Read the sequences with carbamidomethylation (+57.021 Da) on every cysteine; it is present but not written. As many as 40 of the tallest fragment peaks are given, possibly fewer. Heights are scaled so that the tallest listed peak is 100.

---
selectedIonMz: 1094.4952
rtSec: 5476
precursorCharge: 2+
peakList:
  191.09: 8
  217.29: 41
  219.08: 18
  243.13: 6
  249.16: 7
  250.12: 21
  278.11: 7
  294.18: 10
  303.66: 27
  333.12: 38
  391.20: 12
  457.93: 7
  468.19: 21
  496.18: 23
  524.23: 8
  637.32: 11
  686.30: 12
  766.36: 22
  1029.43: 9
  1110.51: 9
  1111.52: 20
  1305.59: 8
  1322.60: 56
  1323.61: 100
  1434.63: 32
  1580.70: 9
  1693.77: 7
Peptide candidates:
1) SMNYLEQPDSGSIEIDDFK, 0.90
Elemental formula: C94H142N22O36S | Theoretical neutral mass: 2186.9678 Da | Precursor error: +3.7 ppm | Intensity explained: 41% | Bond coverage: 8 of 18 | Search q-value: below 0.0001 | Protein: Amino acid ABC transporter ATP-binding protein (IGS65_005605, A0AAX1K045) | Taxon: Streptococcus mutans
Fragment annotation: a2 at 191.09, b2 at 219.08, y2 at 294.18, b3 at 333.12, y3-H2O at 391.20, a4 at 468.19, b4 at 496.18, y4 at 524.23, y5 at 637.32, y6 at 766.36, y12 at 1322.60

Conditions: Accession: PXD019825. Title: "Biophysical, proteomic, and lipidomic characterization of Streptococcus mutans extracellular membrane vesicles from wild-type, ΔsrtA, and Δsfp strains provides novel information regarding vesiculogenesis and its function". The sample was obtained from Streptococcus mutans serotype C. Sample details: material: cytoplasmic membrane; medium: Terleckyj defined medium; genotype: wild type. The protease used was trypsin. Tandem mass spectra were obtained on Q Exactive HF.